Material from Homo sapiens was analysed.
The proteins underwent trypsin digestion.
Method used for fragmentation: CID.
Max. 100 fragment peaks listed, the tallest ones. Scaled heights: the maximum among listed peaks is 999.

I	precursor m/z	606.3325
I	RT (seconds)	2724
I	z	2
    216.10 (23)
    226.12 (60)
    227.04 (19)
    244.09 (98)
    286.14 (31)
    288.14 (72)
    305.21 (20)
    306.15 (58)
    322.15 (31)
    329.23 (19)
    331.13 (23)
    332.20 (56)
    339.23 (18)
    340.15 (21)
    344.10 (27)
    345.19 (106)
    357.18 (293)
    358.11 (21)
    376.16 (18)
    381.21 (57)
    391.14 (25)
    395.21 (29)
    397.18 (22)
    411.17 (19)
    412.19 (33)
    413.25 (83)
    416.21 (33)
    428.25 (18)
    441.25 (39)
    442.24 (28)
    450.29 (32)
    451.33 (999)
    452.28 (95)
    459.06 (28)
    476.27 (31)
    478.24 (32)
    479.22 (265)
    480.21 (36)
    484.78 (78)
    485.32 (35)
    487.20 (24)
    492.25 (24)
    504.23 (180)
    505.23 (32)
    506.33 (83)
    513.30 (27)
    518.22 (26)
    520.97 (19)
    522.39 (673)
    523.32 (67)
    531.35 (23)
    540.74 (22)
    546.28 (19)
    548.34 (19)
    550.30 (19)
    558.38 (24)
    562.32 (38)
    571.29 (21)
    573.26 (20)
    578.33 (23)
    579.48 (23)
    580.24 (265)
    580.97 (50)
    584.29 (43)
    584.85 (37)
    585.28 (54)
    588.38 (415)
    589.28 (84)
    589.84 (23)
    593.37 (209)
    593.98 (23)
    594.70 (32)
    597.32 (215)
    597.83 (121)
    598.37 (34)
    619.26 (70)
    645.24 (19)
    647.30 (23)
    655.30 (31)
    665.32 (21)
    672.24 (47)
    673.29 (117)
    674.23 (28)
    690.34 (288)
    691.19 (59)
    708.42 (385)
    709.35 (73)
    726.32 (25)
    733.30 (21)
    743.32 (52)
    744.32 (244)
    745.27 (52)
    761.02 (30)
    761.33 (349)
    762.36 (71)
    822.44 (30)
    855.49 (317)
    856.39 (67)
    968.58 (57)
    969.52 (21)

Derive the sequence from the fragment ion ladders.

Charge 2+ and m/z 606.3325 put the neutral mass of the precursor at 1210.650 Da.

Beginning at water plus a proton (19.018), read the y ions from the C-terminus:
y1 451.33: +432.31 = K(+304.21)
y? 708.42: +257.09 = a gap that could be C(+57.02) + P, or E + Q
y? 855.49: +147.07 = F
y? 968.58: +113.09 = L/I
MH+ exceeds the last y ion by 243.08, corresponding to a gap that could be D + Q, or E + N

Starting from a proton (1.007), the b series reads from the N-terminus:
b2 244.09: +243.08 = a gap that could be D + Q, or E + N, or G + W
b3 357.18: +113.09 = L/I
b4 504.23: +147.05 = F
b5 619.26: +115.03 = D
b7 761.33: +142.07 = a gap consistent with A + A
Remaining mass between the last b ion and MH+ - H2O: 432.32 = K(+304.21)

Partial sequence: <243.08>LFD<142.07>K[+304.2071]. Leu and Ile weigh the same, so both are written L.

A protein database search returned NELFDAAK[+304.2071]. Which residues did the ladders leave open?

- NE: calculated 243.086, observed 243.08
- AA: calculated 142.074, observed 142.07
Whole peptide: calculated 1210.652 Da, measured 1210.650.

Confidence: very high, 98%
Marked peaks:
y1: 451.33
y4: 708.42
b7: 761.33
y5: 855.49
b3: 357.18
b7-NH3: 744.32
precursor-H2O++: 597.32
b4: 504.23
precursor-NH3++: 597.83
b6-NH3: 673.29
b2: 244.09
y6++: 484.78
b5: 619.26
y6: 968.58
b7-H2O: 743.32
ELFD internal: 505.23
y6-NH3++: 476.27
a2: 216.10
b3-NH3: 340.15
tag ion: 305.21
y5++: 428.25